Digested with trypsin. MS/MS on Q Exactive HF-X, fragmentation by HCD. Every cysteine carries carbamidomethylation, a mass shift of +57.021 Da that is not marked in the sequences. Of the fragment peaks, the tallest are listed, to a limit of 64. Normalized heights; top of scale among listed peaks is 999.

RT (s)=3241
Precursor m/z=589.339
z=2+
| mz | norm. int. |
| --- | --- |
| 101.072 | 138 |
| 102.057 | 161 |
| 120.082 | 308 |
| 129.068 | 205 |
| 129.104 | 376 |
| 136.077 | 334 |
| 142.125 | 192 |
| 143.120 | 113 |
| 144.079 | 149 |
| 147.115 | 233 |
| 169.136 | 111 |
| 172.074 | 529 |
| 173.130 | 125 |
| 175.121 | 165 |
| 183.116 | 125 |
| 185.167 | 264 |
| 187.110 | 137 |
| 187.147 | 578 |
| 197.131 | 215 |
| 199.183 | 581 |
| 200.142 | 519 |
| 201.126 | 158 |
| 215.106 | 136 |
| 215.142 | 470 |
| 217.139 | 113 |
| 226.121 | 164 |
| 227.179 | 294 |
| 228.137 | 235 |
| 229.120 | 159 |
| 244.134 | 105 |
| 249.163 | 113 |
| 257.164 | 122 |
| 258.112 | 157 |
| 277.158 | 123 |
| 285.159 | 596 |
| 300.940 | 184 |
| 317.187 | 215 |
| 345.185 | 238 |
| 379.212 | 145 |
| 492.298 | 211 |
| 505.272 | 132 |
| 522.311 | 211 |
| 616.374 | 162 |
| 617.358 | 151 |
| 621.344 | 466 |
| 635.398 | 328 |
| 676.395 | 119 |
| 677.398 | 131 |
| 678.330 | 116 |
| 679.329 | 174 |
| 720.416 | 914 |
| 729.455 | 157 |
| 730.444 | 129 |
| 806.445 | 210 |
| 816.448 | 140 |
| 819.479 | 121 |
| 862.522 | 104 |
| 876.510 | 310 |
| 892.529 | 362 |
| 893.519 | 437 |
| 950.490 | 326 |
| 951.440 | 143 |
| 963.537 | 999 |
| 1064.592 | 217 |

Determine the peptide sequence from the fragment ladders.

Taking the precursor at m/z 589.339 with its charge of 2+, we get a neutral mass of 1176.663 Da.

With water plus a proton (19.018) as the starting point, the y ladder from the C-terminus reads:
y1 175.121: +156.103 = R
y3 379.212: +204.091 = a gap (could be F + G, in either order)
y4 492.298: +113.086 = L/I
y5 621.344: +129.046 = E
y6 720.416: +99.072 = V
y7 819.479: +99.063 = V
y8 876.510: +57.031 = G
y9 963.537: +87.027 = S
y10 1064.592: +101.055 = T
From the last y ion to the intact peptide (MH+): 113.08 = L/I

What the steps support is LTSGVVEL[204.091]R; they leave the rest open. L stands for leucine or isoleucine, which have the same mass.

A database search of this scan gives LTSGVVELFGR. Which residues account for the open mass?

Gap 204.091 -> FG (204.090)
Calculated mass 1176.650 Da; observed 1176.663 Da.

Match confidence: 99%
Peak annotations: y9 963.537; y6 720.416; a2 187.147; b2 215.142; y5 621.344; y8 876.510; immonium F 120.082; y10 1064.592; b2-H2O 197.131; y4 492.298; y1 175.121; internal SGV-H2O 226.121; immonium E 102.057; y3 379.212; y7 819.479; internal SGV 244.134